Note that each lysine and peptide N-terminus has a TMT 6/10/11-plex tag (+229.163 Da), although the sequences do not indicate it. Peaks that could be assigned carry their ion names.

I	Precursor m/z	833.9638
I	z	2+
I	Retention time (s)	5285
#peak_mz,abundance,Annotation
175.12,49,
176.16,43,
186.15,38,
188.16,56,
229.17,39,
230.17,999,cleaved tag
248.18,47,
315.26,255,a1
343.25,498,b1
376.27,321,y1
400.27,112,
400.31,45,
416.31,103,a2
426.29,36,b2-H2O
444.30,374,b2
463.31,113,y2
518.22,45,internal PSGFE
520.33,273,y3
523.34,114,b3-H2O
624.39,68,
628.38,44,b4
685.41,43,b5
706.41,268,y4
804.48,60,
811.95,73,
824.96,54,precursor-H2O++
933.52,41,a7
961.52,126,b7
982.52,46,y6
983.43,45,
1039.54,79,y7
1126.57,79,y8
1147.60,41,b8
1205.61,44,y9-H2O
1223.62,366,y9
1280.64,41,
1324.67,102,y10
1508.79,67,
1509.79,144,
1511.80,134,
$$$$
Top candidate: LTPSGFEWGSK
How sure: high
Alternatives: -
Modified residues: only the fixed ones; Molecular formula: C72[13C]8H121N15[15N]2O21; Monoisotopic mass: 1665.9132 Da; Mass error: -0.1 ppm; Bond coverage: 9 of 10; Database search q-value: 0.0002; Source protein: Pre-mRNA-processing-splicing factor 8 (Prp8, A1Z8U0); Organism: Drosophila melanogaster; Order not fixed by the main ion series: F6-E7

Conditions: Sample: Drosophila melanogaster. The sample: run type: fraction series; strain: w1118; material: thorax (skeletal muscle), male; mixed conditions: age 1 week and 8 weeks; fraction: 5. Proteolytic enzyme: trypsin. Instrument used: Orbitrap Fusion. Fragmentation used: HCD.